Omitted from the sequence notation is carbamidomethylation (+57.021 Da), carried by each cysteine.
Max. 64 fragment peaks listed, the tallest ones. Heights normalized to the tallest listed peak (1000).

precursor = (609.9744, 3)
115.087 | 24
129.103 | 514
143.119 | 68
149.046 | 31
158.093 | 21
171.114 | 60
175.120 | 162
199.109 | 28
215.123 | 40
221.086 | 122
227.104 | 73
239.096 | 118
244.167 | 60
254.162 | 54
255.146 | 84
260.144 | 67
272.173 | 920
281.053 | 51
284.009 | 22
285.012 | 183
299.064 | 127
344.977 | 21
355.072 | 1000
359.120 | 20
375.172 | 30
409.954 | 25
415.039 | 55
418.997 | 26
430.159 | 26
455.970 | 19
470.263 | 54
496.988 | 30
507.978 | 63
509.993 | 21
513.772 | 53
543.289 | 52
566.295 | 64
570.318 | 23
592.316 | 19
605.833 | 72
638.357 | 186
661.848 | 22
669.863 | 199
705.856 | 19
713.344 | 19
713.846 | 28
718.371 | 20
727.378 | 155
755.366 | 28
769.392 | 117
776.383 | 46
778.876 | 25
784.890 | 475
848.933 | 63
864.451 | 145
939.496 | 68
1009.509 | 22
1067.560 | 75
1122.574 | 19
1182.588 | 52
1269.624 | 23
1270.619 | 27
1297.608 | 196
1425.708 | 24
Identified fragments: 272.173 is y2 | 784.890 is y14^2 | 669.863 is y12^2 | 175.120 is y1 | 727.378 is y13^2 | 769.392 is y7 | 255.146 is y2-NH3 | 227.104 is int. PE | 605.833 is y11^2 | 260.144 is b2 | 566.295 is y15^3 | 848.933 is y15^2 | 254.162 is y2-H2O | 513.772 is y9^2 | 543.289 is y5 | 776.383 is y14-NH3^2 | 375.172 is b3 | 199.109 is int. PE-CO | 430.159 is int. DDQA | 778.876 is b14^2 | 570.318 is y10^2 | 1009.509 is y9-NH3 | 158.093 is y1-NH3 | 718.371 is y13-H2O^2 | 359.120 is int. DDQ
Rank 1: MKDDQALTRPEAAEPR
P(correct): 0.99
Close rivals: none in contention
Chemical formula: C75H126N24O27S | Theoretical neutral mass: 1826.8945 Da | Error: +3.8 ppm | Cleavages seen: 11 of 15 | From protein: Fibroblast growth factor receptor-like 1 (FGFRL1, Q8N441) | Organism: Homo sapiens | Observed mass: 1826.901 Da | Residues the ladder does not order: T8-R9, P10-E11, A12-E14

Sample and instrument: Sample: Homo sapiens. Fragment ions were generated by HCD.